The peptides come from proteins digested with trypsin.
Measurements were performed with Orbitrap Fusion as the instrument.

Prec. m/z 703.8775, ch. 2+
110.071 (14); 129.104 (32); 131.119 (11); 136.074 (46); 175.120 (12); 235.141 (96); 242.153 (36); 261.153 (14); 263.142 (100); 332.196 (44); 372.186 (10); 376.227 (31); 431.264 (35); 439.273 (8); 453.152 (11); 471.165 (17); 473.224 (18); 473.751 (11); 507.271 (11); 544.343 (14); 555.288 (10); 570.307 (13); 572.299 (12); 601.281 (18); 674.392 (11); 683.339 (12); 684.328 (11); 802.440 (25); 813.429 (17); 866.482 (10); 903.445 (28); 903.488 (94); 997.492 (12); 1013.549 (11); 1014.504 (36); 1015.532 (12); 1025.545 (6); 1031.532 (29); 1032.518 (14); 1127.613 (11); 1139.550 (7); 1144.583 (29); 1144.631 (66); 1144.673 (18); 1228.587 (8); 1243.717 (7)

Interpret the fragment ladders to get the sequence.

Precursor at m/z 703.8775 and 2+, hence neutral mass 1405.740 Da.

The y ions, taken from the C-terminus, build up from water plus a proton (19.018):
y2 261.153: +242.135 = a mass that would fit E + L/I, or K + N
y3 332.196: +71.043 = A
y4 431.264: +99.068 = V
y5 544.343: +113.079 = L/I
y7 802.440: +258.097 = maybe E + E
y8 903.488: +101.048 = T
y9 1031.532: +128.044 = Q
y10 1144.631: +113.099 = L/I
y11 1243.717: +99.086 = V
What remains between the final y ion and the whole peptide (MH+)? 163.03 = Y

From the N-terminus, the b series, with one proton (1.007) as its origin:
b2 263.142: +262.135 = a mass that would fit V + Y
b3 376.227: +113.085 = L/I

That gives YVLQT[258.097]LVA[242.135]; these steps do not settle the rest. Each L may be isoleucine.

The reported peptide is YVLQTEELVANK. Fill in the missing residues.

EE weighs 258.085, for the gap of 258.097.
NK weighs 242.138, for the gap of 242.135.
Whole peptide: calculated 1405.745 Da, measured 1405.740.

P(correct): 99%
Peak labels:
263.142 b2
903.488 y8
1144.631 y10
136.074 Y immonium
332.196 y3
242.153 internal LQ
431.264 y4
129.104 y1-H2O
376.227 b3
1031.532 y9
802.440 y7
544.343 y5
261.153 y2
507.271 y9-H2O++
1013.549 y9-H2O
1127.613 y10-NH3
1243.717 y11